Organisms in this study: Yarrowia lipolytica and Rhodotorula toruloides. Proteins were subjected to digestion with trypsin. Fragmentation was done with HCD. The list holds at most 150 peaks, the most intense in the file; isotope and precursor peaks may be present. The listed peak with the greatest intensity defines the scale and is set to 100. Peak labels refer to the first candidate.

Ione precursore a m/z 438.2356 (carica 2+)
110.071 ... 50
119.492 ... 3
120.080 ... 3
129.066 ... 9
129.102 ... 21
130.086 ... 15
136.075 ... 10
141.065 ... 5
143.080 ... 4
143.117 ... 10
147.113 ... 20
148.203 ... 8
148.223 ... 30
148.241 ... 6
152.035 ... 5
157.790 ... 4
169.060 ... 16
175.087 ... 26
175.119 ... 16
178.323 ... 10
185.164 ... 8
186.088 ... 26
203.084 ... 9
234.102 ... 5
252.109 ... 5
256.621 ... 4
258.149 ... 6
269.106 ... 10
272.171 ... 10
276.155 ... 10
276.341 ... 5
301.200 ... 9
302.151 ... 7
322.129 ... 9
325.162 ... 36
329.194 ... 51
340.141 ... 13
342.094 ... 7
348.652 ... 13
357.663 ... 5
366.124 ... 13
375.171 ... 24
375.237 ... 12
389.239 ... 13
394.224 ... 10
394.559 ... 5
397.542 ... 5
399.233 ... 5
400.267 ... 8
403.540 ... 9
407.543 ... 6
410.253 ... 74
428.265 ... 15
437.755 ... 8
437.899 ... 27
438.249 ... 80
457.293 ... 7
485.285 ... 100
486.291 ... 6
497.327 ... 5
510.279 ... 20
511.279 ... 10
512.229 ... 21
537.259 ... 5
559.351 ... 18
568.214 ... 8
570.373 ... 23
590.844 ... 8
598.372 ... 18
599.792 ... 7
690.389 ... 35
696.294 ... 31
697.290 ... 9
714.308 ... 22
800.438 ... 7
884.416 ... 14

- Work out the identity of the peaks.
  y1-18 129.10; y1-17 130.09; y1 147.11; b2-17 169.06; b2 186.09; y2 276.16; y3 389.24; y5 559.35; y6 690.39; y7-18 800.44

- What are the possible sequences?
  {"GQMAVIEK": "high, 95%"}